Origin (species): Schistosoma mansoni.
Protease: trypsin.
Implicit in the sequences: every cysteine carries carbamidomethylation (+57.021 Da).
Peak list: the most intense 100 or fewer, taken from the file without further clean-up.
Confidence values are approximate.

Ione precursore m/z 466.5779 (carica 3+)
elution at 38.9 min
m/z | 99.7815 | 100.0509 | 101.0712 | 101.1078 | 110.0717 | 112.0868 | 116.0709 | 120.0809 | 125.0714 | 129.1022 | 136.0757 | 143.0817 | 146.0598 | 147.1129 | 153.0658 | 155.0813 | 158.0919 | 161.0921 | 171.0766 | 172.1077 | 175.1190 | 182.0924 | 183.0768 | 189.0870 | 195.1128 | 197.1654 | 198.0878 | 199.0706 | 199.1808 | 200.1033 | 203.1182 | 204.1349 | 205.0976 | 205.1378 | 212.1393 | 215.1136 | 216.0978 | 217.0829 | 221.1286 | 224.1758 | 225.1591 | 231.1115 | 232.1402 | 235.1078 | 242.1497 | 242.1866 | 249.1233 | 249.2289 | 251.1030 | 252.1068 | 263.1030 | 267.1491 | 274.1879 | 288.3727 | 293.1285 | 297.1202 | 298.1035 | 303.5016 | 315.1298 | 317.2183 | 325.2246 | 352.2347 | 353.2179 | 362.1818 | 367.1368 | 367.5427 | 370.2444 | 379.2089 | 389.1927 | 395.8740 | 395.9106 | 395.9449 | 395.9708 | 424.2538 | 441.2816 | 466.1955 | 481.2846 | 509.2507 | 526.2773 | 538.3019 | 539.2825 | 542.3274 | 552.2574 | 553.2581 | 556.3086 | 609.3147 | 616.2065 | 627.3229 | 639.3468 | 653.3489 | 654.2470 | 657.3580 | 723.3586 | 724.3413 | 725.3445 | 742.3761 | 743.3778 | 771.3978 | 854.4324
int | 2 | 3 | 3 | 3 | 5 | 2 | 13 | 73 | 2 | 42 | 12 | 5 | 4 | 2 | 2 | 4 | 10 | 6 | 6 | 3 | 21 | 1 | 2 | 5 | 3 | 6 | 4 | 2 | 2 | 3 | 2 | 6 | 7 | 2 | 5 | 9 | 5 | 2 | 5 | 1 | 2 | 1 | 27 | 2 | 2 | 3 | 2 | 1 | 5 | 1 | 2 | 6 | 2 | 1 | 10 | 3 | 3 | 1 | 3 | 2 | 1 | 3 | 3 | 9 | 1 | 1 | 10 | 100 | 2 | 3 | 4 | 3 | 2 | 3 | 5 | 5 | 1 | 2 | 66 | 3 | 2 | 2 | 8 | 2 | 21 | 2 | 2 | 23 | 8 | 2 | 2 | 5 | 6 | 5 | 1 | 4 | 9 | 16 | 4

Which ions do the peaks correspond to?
[(175.1190, "y1 +R"), (232.1402, "y2 +G"), (379.2089, "y3 +F"), (526.2773, "y4 +F"), (627.3229, "y5 +T"), (242.1866, "b2 +KI"), (370.2444, "b3 +Q"), (441.2816, "b4 +A"), (556.3086, "b5 +D"), (657.3580, "b6 +T"), (771.3978, "b7 +N"), (158.0919, "y1-NH3"), (215.1136, "y2-NH3"), (362.1818, "y3-NH3"), (509.2507, "y4-NH3"), (609.3147, "y5-H2O"), (723.3586, "y6-H2O"), (724.3413, "y6-NH3"), (224.1758, "b2-H2O"), (225.1591, "b2-NH3"), (352.2347, "b3-H2O"), (353.2179, "b3-NH3"), (424.2538, "b4-NH3"), (212.1393, "b4-H2O²⁺"), (538.3019, "b5-H2O"), (539.2825, "b5-NH3"), (639.3468, "b6-H2O"), (854.4324, "b8-H2O"), (101.1078, "a1"), (172.1077, "int(QA-CO)"), (189.0870, "int(DT-CO)"), (198.0878, "int(TN-H2O)"), (199.0706, "int(DT-H2O)"), (200.1033, "int(QA)"), (205.0976, "int(FG)"), (216.0978, "int(TN)"), (217.0829, "int(DT)"), (221.1286, "int(TF-CO)"), (231.1115, "int(TF-H2O)"), (242.1497, "int(IQ)"), (249.1233, "int(TF)"), (315.1298, "int(QAD)"), (101.0712, "Imm-Q"), (112.0868, "Imm-R-NH3"), (120.0809, "Imm-F"), (725.3445, "y6-NH3+i")]

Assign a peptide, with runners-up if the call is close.
* KIQADTNTFFGR, probability 99%